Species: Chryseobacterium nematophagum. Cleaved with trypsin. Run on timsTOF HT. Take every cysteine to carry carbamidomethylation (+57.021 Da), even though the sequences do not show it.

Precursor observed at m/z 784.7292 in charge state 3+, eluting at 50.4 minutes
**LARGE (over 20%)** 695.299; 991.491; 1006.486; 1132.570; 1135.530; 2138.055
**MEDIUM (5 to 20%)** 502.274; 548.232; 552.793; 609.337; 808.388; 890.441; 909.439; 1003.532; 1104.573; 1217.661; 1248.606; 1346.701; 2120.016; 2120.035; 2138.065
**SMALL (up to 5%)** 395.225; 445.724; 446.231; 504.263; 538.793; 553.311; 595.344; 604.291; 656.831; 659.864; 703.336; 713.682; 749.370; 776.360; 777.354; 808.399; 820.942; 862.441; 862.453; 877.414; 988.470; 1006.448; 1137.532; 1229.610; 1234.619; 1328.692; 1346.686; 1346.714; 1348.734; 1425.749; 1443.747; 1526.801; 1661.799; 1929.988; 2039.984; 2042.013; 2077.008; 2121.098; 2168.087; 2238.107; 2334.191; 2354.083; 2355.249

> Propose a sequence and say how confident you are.
1. LTPLKDCYIIEPTIFEDER	very high, 99%

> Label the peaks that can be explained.
m/z 548.232: y4
m/z 552.793: b9(2+)
m/z 609.337: b10(2+)
m/z 695.299: y5
m/z 808.388: y6
m/z 820.942: b14-NH3(2+)
m/z 909.439: y7
m/z 988.470: y8-H2O
m/z 991.491: b8
m/z 1006.486: y8
m/z 1104.573: b9
m/z 1135.530: y9
m/z 1217.661: b10
m/z 1248.606: y10
m/z 1328.692: b11-H2O
m/z 1346.701: b11
m/z 1425.749: b12-H2O
m/z 1443.747: b12
m/z 1526.801: b13-H2O
m/z 2120.035: y17-H2O
m/z 2138.055: y17

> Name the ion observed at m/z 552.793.
Peak m/z 552.793 -> b9(2+): the first 9 residues (LTPLKDCYI), charge 2+.

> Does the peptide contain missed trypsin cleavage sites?
missed=1; after K5.

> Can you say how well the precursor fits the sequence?
We calculate m/z 784.7312, so the error is -2.6 ppm.